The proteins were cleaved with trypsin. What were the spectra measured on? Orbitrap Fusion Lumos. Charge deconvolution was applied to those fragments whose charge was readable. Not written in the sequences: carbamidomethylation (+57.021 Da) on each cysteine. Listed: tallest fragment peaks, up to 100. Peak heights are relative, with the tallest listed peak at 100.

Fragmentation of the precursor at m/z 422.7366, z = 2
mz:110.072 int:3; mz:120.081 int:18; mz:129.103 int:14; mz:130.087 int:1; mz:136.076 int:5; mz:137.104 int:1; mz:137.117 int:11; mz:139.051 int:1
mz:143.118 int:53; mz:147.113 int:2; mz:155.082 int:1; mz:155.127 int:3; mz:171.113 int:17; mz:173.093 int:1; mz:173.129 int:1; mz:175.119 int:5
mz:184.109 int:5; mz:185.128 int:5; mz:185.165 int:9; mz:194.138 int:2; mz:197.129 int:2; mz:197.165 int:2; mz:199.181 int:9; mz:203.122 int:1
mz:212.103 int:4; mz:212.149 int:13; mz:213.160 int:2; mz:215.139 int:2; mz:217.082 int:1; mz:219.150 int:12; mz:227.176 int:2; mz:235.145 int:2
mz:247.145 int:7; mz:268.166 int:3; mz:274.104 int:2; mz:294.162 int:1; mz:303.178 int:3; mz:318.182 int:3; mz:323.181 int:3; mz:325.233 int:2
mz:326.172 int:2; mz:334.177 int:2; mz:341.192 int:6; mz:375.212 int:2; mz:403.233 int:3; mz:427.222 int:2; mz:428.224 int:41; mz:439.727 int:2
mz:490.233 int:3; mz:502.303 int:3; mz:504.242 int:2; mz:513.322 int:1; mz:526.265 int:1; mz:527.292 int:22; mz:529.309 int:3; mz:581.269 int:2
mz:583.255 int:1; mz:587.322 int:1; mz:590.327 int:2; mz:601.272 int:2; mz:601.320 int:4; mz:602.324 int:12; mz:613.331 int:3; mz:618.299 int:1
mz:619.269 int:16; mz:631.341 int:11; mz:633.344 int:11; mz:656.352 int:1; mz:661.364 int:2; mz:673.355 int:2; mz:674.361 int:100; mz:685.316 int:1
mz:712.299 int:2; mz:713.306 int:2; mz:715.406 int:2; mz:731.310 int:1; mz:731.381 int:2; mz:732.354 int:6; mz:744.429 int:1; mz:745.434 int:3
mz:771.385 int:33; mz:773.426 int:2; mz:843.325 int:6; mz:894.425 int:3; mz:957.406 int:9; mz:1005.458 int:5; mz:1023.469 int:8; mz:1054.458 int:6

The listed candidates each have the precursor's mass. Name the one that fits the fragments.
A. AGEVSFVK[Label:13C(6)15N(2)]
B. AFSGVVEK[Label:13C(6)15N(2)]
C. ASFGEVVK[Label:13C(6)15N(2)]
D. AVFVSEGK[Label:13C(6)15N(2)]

The answer is D, AVFVSEGK[Label:13C(6)15N(2)]. b and y ions matched to peaks: 2 for A, 2 for B, 2 for C and 9 for D.

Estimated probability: 99%
Peak labels:
mz,ion
120.081,immonium F
137.117,y1-H2O
143.118,a2
155.127,y1
171.113,b2
194.138,y2-H2O
212.149,y2
217.082,internal SE
219.150,internal VF-CO
247.145,internal VF
274.104,internal SEG
318.182,b3
323.181,y3-H2O
334.177,internal FVS
341.192,y3
428.224,y4
527.292,y5
656.352,y6-H2O
674.361,y6
773.426,y7